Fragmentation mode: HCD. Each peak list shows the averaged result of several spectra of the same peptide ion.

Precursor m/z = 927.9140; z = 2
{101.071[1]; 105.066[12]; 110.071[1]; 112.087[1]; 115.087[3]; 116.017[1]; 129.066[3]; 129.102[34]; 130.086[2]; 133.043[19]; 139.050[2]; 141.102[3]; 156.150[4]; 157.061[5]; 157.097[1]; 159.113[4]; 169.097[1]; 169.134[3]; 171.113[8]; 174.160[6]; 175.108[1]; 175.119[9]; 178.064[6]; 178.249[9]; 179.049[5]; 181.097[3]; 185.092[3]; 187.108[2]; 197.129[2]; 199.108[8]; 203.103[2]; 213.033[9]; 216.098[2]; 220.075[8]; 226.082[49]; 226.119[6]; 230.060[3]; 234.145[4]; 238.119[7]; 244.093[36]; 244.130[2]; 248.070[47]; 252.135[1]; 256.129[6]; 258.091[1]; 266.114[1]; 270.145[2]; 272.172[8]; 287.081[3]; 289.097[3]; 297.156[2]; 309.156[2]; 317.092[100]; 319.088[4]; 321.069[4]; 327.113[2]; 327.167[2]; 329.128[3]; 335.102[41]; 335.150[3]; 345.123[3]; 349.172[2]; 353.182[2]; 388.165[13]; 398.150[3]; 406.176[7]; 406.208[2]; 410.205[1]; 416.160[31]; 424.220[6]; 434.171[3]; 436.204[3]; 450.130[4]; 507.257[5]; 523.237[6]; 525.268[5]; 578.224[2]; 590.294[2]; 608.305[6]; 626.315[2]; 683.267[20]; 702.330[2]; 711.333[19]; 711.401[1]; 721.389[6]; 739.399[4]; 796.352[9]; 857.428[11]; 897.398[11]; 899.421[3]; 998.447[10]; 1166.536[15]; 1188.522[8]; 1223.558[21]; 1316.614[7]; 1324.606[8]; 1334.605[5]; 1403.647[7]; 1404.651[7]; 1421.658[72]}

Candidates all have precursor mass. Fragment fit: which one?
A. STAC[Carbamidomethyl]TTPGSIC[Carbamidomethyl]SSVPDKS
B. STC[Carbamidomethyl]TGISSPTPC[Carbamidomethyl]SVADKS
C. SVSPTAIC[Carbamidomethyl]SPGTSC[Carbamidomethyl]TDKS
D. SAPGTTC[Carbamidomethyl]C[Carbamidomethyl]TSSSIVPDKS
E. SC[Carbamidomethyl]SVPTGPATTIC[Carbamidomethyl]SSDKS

The answer is E. b and y ion matches: 3 for A, 2 for B, 3 for C, 3 for D and 16 for E.

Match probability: 99%
Annotation:
133.043  imm(C(cam))
141.102  int(PA-CO)
159.113  int(SV-CO)
169.097  int(PA)
169.134  int(VP-CO)
171.113  int(PT-CO)
175.108  int(TT-CO)
181.097  int(PT-H2O)
185.092  int(TT-H2O)
187.108  int(SV)
197.129  int(VP)
199.108  int(PT)
203.103  int(TT)
220.075  a2
226.119  int(GPA)
230.060  b2-H2O
234.145  y2
238.119  int(PTG-H2O)
244.130  int(DK)
248.070  b2
252.135  int(PAT-H2O)
256.129  int(PTG)
270.145  int(PAT)
317.092  b3-H2O
327.167  int(TGPA)
335.102  b3
349.172  y3
353.182  int(PTGP)
406.176  a4
416.160  b4-H2O
424.220  int(PTGPA)
434.171  b4
436.204  y4
450.130  int(C[Carbamidomethyl]SSD)
523.237  y5
525.268  int(PTGPAT)
683.267  y6
702.330  y14-H2O^2
711.333  y14^2
796.352  y7
897.398  y8
998.447  y9
1166.536  y11
1223.558  y12
1324.606  y13
1403.647  y14-H2O
1404.651  y14-H2O iso1
1421.658  y14